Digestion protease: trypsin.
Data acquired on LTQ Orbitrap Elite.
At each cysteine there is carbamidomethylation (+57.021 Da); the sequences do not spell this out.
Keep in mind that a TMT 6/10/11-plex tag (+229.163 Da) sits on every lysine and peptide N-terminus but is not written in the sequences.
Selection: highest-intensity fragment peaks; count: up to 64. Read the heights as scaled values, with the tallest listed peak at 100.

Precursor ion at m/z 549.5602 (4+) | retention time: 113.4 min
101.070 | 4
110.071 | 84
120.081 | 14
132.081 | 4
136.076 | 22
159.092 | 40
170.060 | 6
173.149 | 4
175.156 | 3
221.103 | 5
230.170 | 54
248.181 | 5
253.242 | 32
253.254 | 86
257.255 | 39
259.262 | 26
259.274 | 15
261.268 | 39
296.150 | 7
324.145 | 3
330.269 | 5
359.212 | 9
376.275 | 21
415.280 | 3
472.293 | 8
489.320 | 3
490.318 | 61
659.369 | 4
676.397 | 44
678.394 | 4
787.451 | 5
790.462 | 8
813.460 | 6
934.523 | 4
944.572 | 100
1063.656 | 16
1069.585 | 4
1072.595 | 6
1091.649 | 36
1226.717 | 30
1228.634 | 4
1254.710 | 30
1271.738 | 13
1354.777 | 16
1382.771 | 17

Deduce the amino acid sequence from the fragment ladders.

Neutral mass 2194.212 Da (precursor m/z 549.5602, 4+).

Reading the y ions from the C-terminus, with water plus a proton (19.018) as the start:
y1 376.275: +357.257 = K(+229.16)
y2 490.318: +114.043 = N
y3 676.397: +186.079 = W
y4 813.460: +137.063 = H
From the final y ion to the full peptide (MH+): 1381.76 = a gap of unknown composition

b series, reading in from the N-terminus, initial value a proton (1.007):
b1 359.212: +358.205 = E with the terminal +229.16
b2 472.293: +113.081 = L/I
b4 944.572: +472.279 = a gap consistent with D + K(+229.16)
b5 1091.649: +147.077 = F
b6 1254.710: +163.061 = Y
b7 1382.771: +128.061 = Q

These singly charged ions give only part of the sequence: EL{472.279}FYQHWNK. L = Leu or Ile.

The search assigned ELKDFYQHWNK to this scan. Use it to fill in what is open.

472.279: K(tmt)D, 472.285 by calculation
The peptide's calculated mass is 2194.214 Da.

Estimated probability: 99%
Fragment matches:
101.070,immonium Q
110.071,immonium H
120.081,immonium F
136.076,immonium Y
159.092,immonium W
230.170,tag ion
296.150,internal HW-CO
324.145,internal HW
359.212,b1
376.275,y1
415.280,b3^2+
472.293,b2
490.318,y2
659.369,y3-NH3
676.397,y3
813.460,y4
944.572,b4
1063.656,a5
1091.649,b5
1226.717,a6
1254.710,b6
1354.777,a7
1382.771,b7